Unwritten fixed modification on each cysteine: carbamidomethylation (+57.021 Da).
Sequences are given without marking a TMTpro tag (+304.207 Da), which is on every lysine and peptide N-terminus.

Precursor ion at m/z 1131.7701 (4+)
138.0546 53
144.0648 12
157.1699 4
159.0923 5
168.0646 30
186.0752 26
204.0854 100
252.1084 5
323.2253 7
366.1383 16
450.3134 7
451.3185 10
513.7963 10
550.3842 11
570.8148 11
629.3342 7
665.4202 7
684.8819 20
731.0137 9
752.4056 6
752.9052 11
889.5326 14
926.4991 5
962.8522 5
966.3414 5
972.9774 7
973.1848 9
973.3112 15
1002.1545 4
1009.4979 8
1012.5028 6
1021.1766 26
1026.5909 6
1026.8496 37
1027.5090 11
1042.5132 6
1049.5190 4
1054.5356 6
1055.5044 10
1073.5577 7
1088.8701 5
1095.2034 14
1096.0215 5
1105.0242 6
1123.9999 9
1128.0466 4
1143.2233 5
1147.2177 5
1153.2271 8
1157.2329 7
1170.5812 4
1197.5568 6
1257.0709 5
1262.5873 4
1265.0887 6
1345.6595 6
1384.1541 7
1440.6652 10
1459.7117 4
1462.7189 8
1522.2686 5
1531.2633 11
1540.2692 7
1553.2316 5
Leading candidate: DGSIVIHNLDYSDN[+1444.5339]GTFTCDVK at M+1
Reliability: 90%
Mods: an N-glycan of composition HexNAc4Hex3Fuc1 on N14
Calculated monoisotopic mass: 4522.0600 Da
Bonds covered: 10 of 21
Protein: Myelin protein P0 (MPZ, P25189)
Position in protein: 109-130
Protein's organism: Homo sapiens
Observed mass: 4523.051 Da (M+1 peak)
Order taken from the database: D1-I6, L9-D10, Y11-D13, N14-T16, T18-C19
Identified fragments: 451.3185 (y1), 550.3842 (y2), 665.4202 (y3), 926.4991 (y5), 1073.5577 (y6), 1345.6595 (y9), 889.5326 (b6), 1026.5909 (b7), 513.7963 (b7^2), 570.8148 (b8^2), 684.8819 (b10^2), 1265.0887 (b20^2), 138.0546 (HexNAc fragment oxonium), 144.0648 (HexNAc fragment oxonium), 168.0646 (HexNAc-2H2O oxonium), 186.0752 (HexNAc-H2O oxonium), 204.0854 (HexNAc oxonium), 366.1383 (HexHexNAc oxonium), 1026.8496 (Y0^3), 1143.2233 (Y1+Fuc^3), 252.1084 (internal HN)

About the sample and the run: Derived from Homo sapiens. Sample details: run type: fraction series; material: spinal cord tissue; extract: high-pH reversed-phase peptide fraction; fraction: 57. Proteolysis: trypsin. Fragmentation: HCD; instrument: Orbitrap Astral.